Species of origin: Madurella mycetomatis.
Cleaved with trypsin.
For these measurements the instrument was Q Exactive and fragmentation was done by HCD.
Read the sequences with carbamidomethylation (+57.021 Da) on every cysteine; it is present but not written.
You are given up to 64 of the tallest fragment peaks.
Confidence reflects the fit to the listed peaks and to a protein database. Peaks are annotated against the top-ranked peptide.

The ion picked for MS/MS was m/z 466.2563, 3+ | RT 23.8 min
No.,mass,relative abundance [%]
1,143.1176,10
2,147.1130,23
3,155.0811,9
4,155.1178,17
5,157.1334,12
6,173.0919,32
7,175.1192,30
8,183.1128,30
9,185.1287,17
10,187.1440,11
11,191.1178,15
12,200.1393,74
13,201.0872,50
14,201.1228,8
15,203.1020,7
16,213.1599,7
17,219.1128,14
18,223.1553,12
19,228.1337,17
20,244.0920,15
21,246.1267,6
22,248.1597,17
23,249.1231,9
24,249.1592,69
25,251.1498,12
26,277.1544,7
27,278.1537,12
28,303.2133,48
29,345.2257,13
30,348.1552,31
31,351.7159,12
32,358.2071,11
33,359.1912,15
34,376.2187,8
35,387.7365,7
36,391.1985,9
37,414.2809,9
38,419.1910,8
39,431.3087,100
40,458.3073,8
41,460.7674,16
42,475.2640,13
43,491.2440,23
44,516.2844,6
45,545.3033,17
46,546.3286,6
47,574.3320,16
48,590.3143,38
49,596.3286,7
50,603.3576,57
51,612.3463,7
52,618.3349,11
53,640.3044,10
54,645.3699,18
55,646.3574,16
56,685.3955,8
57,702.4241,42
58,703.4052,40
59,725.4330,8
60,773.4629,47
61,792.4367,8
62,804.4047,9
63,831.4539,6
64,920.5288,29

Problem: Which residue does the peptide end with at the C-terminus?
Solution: Lysine [K].

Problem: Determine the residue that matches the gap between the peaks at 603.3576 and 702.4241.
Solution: Observed difference: 99.0665. Matching residue: valine (V). Residue mass: 99.0684.

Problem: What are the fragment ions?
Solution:
- 147.11: y_1
- 303.21: y_2
- 431.31: y_3
- 603.36: y_5
- 702.42: y_6
- 351.72: y_6^2
- 773.46: y_7
- 920.53: y_8
- 460.77: y_8^2
- 277.15: b_2
- 414.28: y_3-NH3
- 685.40: y_6-NH3
- 516.28: y_9-H2O^2
- 249.16: a_2
- 228.13: internal AVG
- 348.16: internal AEF
- 419.19: internal AEFA

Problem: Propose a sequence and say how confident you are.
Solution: YLAEFAVGDKRK 0.99

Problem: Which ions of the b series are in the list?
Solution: b2.

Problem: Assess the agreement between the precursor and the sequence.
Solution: theoretical_mz=466.2576; error=-2.8 ppm.

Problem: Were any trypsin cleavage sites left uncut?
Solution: Number missed: 2, directly after K10 and R11.